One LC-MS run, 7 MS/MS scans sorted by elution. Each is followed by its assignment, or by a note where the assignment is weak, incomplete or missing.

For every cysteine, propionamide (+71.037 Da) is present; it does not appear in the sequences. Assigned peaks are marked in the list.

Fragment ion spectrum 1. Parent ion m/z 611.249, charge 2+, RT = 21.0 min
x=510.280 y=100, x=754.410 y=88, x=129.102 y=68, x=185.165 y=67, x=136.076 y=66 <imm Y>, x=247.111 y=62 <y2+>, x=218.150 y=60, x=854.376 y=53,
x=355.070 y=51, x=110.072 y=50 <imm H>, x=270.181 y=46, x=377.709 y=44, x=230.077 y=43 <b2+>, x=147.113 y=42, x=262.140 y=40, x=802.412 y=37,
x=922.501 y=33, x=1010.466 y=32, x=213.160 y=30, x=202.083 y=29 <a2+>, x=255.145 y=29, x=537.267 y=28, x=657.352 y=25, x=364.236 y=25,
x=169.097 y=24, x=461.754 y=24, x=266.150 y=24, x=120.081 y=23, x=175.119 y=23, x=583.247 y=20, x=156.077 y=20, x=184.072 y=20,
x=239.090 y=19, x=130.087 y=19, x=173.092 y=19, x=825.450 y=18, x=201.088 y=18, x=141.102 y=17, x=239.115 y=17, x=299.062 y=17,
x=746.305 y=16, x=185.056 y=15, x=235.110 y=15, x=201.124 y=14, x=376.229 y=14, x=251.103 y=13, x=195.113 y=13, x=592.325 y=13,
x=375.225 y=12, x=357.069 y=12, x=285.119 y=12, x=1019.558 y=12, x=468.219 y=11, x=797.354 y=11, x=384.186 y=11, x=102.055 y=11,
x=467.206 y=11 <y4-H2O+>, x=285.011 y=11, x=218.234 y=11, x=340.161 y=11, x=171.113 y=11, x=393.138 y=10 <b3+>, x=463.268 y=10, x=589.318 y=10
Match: NDYDQTHTPM (prob. 25%)

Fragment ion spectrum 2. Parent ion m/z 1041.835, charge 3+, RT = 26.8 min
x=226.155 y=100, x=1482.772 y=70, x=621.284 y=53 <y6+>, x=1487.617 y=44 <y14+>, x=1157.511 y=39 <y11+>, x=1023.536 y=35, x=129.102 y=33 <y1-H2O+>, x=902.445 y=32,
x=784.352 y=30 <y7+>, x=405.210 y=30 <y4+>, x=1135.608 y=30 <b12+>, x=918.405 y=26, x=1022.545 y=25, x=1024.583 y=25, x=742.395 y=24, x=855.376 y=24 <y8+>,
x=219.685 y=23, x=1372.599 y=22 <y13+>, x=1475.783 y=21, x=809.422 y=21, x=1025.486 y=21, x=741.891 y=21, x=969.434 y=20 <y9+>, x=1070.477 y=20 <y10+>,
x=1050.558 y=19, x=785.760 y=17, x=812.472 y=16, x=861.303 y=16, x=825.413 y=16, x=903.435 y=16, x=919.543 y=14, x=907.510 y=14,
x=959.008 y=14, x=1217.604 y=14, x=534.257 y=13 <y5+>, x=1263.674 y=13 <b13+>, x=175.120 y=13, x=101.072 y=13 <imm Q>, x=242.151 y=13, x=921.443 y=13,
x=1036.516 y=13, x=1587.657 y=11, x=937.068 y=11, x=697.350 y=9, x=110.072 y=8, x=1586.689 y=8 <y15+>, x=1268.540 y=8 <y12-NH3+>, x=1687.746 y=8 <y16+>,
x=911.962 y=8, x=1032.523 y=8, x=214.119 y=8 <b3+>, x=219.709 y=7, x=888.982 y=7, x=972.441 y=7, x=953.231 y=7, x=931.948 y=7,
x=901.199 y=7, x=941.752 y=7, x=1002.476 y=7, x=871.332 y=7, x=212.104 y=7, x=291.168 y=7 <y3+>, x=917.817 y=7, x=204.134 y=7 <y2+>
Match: GGVPKPPSSSQIQTATVDSQSTNAYSENSGK isolated at M+1 (prob. 99%)

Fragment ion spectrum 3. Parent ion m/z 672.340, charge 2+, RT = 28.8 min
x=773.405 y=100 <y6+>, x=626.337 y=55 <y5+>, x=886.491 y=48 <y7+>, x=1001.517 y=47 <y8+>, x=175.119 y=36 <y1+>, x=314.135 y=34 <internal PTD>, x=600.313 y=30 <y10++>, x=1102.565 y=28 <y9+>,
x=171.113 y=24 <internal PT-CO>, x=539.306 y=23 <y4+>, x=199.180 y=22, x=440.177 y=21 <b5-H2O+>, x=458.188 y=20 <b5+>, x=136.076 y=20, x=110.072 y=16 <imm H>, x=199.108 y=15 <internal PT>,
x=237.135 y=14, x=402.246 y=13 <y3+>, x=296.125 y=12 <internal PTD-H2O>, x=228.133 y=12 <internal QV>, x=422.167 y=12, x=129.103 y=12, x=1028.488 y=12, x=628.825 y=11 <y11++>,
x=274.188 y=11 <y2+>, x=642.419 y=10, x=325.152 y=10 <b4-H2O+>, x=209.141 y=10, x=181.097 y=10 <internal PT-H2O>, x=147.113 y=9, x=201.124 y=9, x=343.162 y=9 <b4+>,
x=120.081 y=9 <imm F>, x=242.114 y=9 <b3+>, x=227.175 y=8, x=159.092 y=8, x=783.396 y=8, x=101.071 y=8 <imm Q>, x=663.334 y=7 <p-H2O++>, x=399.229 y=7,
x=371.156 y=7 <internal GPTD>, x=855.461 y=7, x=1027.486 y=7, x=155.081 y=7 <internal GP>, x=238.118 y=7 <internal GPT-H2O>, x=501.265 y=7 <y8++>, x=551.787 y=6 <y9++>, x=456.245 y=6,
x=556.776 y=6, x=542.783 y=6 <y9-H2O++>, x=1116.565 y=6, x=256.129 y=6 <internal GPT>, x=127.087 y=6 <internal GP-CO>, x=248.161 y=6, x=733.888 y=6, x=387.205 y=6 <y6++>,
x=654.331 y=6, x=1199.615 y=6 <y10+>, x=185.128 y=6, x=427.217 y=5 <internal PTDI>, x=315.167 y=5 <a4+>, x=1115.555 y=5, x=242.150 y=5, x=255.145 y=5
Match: SGPTDIFSHQVR (prob. 99%)

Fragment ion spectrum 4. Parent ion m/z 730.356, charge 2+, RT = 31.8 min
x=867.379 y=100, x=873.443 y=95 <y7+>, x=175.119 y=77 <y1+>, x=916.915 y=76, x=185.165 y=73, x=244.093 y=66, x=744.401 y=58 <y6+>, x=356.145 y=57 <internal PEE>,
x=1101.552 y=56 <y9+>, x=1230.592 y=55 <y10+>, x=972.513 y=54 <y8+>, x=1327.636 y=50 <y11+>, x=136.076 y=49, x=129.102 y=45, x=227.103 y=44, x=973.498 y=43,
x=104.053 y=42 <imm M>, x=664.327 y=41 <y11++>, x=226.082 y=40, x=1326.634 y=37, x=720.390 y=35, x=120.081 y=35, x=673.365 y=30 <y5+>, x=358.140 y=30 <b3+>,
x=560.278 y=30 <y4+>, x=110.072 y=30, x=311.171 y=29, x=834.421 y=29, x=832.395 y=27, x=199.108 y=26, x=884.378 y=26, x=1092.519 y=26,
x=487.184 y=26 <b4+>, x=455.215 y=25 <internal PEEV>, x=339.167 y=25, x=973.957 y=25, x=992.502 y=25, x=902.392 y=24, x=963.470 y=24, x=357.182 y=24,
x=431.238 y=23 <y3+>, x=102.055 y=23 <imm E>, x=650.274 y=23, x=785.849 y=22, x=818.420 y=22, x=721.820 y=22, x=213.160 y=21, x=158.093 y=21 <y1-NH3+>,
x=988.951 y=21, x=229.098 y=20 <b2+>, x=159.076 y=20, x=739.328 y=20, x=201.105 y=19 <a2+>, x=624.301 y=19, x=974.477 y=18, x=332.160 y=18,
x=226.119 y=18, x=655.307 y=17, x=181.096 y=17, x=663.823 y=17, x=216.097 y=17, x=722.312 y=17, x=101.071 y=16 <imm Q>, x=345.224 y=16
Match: MPEEVEALEQQR isolated at M+1 (prob. 99%)

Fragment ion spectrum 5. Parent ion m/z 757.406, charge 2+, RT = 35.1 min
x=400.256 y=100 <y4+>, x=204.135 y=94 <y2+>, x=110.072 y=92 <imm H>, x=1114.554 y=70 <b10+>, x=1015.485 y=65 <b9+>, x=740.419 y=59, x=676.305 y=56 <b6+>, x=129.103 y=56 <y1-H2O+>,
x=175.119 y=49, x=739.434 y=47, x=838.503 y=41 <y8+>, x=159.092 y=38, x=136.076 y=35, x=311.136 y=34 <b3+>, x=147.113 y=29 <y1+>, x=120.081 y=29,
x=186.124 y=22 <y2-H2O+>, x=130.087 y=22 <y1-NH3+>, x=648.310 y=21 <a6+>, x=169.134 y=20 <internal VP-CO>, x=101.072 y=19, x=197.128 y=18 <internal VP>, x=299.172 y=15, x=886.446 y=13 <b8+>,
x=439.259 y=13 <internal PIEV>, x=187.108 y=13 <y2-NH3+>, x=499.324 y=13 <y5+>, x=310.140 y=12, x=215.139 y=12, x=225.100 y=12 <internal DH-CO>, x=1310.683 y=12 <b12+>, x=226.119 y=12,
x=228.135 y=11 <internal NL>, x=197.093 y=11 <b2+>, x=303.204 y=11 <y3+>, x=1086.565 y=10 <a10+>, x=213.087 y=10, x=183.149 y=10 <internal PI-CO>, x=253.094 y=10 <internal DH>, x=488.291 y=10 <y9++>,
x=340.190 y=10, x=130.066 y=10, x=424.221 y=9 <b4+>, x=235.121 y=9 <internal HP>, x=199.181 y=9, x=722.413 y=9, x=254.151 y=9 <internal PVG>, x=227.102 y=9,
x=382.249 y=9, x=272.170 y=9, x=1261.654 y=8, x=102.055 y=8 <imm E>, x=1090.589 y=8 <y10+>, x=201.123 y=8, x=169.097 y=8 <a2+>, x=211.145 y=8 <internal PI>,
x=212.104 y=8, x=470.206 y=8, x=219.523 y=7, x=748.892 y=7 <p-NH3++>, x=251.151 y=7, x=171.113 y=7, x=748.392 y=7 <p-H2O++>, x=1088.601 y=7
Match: VN(-nh3)NLDHPIEVPVGK (prob. 50%); or VNN(-nh3)LDHPIEVPVGK (prob. 25%)

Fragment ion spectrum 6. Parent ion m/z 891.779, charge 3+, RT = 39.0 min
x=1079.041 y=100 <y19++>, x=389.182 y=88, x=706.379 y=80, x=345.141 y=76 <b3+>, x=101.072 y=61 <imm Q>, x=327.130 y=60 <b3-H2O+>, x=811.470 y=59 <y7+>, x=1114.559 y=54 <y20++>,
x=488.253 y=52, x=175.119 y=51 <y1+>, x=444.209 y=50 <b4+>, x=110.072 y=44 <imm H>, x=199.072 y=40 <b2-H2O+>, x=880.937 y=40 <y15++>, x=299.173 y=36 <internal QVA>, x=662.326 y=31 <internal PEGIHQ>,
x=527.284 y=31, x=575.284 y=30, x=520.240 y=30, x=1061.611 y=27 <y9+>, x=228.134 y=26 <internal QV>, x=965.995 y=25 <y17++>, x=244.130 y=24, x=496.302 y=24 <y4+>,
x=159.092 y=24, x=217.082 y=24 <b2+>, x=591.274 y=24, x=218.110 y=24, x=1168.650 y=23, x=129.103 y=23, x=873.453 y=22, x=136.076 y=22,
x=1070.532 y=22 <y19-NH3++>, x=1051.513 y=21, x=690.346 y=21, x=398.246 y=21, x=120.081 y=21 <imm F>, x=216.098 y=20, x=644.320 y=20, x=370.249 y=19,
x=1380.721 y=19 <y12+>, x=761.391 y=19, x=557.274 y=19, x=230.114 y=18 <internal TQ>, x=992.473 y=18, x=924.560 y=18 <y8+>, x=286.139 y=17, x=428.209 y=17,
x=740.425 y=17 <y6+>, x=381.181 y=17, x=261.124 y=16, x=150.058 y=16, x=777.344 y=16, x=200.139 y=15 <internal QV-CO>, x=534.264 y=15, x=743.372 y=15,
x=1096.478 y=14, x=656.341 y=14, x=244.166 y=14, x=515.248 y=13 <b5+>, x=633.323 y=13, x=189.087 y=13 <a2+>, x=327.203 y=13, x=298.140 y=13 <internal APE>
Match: DTQVAPEGIHQDGFDHIAMIAIHR isolated at M+2 (prob. 99%)

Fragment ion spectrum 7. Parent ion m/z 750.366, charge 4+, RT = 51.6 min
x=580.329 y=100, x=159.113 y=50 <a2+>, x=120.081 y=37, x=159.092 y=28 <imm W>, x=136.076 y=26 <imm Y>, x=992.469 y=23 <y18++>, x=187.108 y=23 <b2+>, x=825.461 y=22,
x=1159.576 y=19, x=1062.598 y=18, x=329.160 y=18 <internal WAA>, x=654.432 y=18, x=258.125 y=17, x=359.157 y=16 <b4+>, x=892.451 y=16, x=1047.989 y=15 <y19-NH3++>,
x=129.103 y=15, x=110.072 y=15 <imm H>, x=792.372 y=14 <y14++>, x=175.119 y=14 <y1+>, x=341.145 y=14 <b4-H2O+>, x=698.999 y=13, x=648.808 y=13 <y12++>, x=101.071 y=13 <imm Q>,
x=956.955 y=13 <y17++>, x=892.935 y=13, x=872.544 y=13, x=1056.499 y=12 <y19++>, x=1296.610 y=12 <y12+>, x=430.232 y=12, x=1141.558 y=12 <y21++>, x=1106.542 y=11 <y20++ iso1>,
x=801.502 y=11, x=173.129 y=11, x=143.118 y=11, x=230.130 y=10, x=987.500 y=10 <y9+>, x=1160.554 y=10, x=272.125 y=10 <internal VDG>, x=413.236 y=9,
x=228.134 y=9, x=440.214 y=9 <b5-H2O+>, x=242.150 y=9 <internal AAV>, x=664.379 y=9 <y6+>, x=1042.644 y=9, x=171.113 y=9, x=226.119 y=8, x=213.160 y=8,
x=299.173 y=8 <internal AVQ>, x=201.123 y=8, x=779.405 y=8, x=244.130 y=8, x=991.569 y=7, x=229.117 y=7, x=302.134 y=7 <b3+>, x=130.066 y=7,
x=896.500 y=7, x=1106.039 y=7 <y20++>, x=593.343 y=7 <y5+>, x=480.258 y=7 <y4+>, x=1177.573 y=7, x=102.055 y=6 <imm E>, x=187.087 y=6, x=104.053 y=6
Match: SVDGVWAAVQAETVCLHGDGEHALAYAR isolated at M+2 (prob. 99%)

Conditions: For digestion, trypsin was used. Spectrometer: Q Exactive.